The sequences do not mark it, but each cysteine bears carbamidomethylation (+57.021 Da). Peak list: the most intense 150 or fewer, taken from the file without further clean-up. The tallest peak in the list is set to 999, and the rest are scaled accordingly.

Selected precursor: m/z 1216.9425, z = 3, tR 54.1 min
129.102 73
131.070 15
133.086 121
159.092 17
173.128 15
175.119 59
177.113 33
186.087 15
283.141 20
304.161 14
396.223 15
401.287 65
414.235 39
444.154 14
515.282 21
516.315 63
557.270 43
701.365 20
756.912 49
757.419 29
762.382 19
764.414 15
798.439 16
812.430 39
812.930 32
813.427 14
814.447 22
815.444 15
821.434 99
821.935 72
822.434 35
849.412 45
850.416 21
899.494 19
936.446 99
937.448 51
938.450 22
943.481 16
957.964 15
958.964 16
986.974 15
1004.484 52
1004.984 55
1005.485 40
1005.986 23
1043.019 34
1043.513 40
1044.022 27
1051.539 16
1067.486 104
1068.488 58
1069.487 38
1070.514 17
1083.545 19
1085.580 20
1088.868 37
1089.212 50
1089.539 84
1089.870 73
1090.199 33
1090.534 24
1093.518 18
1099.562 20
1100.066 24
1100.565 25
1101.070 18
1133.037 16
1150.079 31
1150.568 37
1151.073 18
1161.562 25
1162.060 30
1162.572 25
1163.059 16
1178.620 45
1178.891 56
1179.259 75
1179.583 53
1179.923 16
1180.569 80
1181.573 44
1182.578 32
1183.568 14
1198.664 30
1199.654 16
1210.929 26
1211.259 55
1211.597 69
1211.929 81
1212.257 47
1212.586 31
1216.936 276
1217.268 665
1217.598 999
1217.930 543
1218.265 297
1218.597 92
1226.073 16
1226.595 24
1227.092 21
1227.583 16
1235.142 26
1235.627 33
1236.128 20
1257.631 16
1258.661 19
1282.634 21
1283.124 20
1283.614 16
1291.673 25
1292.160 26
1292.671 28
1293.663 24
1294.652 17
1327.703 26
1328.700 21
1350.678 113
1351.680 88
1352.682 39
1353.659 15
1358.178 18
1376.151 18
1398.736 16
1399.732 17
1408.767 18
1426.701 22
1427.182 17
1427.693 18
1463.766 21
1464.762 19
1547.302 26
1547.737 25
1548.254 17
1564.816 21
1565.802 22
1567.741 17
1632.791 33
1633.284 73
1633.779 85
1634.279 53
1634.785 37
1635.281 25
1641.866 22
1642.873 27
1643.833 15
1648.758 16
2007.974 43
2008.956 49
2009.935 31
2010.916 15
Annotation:
* 1217.598 = parent^3 iso2
* 1217.268 = parent^3 iso1
* 1217.930 = parent^3 iso3
* 1216.936 = parent^3
* 1350.678 = y12
* 1067.486 = y9
* 821.434 = b14^2
* 936.446 = y8
* 1351.680 = y12 iso1
* 1633.779 = y29^2 iso2
* 1211.929 = parent-18^3 iso3
* 1180.569 = y10
* 1633.284 = y29^2 iso1
* 821.935 = b14^2 iso1
* 1211.597 = parent-18^3 iso2
* 401.287 = y3
* 516.315 = y4
* 175.119 = y1
* 1068.488 = y9 iso1
* 1004.984 = y18^2 iso1
* 1211.259 = parent-18^3 iso1
* 1634.279 = y29^2 iso3
* 1004.484 = y18^2
* 937.448 = y8 iso1
* 756.912 = b13^2
* 849.412 = y7
* 1181.573 = y10 iso1
* 2007.974 = y18
* 557.270 = b5
* 1043.513 = b18^2 iso1
* 1005.485 = y18^2 iso2
* 414.235 = GDKI internal
* 1352.682 = y12 iso2
* 812.430 = b14-18^2
* 1069.487 = y9 iso2
* 1088.868 = y29^3
* 822.434 = b14^2 iso2
* 1043.019 = b18^2
* 1632.791 = y29^2
* 1182.578 = y10 iso2
* 812.930 = b14-18^2 iso1
* 1150.079 = b20^2
* 1198.664 = b10
* 1162.060 = y21^2 iso1
* 757.419 = b13^2 iso1
* 1044.022 = b18^2 iso2
* 1642.873 = b14 iso1
* 1327.703 = b11
* 1235.142 = b22^2
* 1210.929 = parent-18^3
* 1291.673 = b23^2
* 1162.572 = y21^2 iso2
* 1161.562 = y21^2
* 1226.595 = b22-17^2
* 1005.986 = y18^2 iso3
* 1641.866 = b14
* 938.450 = y8 iso2
* 1328.700 = b11 iso1
* 1227.092 = b22-17^2 iso1
* 1463.766 = y13
* 1564.816 = y14
* 1282.634 = y23^2
* 850.416 = y7 iso1
* 1085.580 = b9
* 762.382 = y6
* 899.494 = b8
* 1464.762 = y13 iso1
* 1093.518 = b19^2
* 159.092 = Imm-W
* 1226.073 = y22^2
* 1227.583 = b22-17^2 iso2
* 798.439 = b7
* 1133.037 = y20^2
* 444.154 = EPGC internal
* 813.427 = b14-18^2 iso2
Hits:
  DIRGDKITWIEGKEPGCETIGLLMSSMDDLIR	0.99
Molecular formula: C156H258N42O52S3
Share of listed intensity explained: 69%
Backbone bonds with an ion: 21 of 31
From protein: Egl nine homolog 1 (EGLN1, Q9GZT9)
Organism: Homo sapiens
Neutral mass: 3647.806 Da
Order taken from the database: D1-R3, G4-D5, K6-I7, P15-E18, G21-L22, M27-D28

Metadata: The biological material was derived from Homo sapiens. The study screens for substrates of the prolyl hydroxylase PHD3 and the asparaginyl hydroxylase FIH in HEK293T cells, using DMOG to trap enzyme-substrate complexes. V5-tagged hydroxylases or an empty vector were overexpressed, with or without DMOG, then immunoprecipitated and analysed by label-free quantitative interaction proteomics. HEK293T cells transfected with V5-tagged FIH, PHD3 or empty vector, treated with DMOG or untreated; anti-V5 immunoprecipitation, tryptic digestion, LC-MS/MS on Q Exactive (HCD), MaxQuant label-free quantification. The sample: strain: HEK293T; medium: DMEM with 10% fetal calf serum and 2 mM glutamine; method: Q Exactive, HCD, label-free. Proteolysis was carried out with trypsin. Fragmented using HCD.